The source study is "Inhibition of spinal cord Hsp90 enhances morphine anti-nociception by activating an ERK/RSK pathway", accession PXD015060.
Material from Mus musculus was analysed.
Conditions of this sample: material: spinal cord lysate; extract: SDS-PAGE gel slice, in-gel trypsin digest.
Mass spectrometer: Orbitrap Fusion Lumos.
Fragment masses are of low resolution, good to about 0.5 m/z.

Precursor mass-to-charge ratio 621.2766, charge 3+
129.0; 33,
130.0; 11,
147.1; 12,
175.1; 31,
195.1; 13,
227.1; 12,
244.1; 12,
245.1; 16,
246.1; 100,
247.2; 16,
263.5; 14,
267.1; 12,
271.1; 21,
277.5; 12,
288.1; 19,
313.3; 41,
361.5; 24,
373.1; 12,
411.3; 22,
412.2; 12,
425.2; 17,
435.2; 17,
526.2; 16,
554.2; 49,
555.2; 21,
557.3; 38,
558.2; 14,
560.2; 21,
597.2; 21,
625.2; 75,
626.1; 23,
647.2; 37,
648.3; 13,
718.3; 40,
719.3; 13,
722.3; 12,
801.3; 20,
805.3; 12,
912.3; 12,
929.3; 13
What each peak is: 175.1: y1 +R; 246.1: y2 +A; 245.1: y4²⁺ +QD; 560.2: y5 +A; 647.2: y6 +S; 718.3: y7 +A; 288.1: b2 +MR; 425.2: b3 +H; 554.2: b4 +E; 625.2: b5 +A; 313.3: b5²⁺; 722.3: b6 +P; 271.1: b2-NH3; 597.2: a5; 435.2: b7²⁺ or b11³⁺; 555.2: b4 isotope; 626.1: b5 isotope; 648.3: y6 isotope
Proposed peptide: MRHEAPM[Oxidation]QM[Oxidation]ASAQDAR [0.99]
Molecular formula: C72H120N26O26S3 | Bonds covered: 11 of 15 | Protein match: Ras-related protein Rab-3C (Rab3c, P62823) | Protein's organism: Mus musculus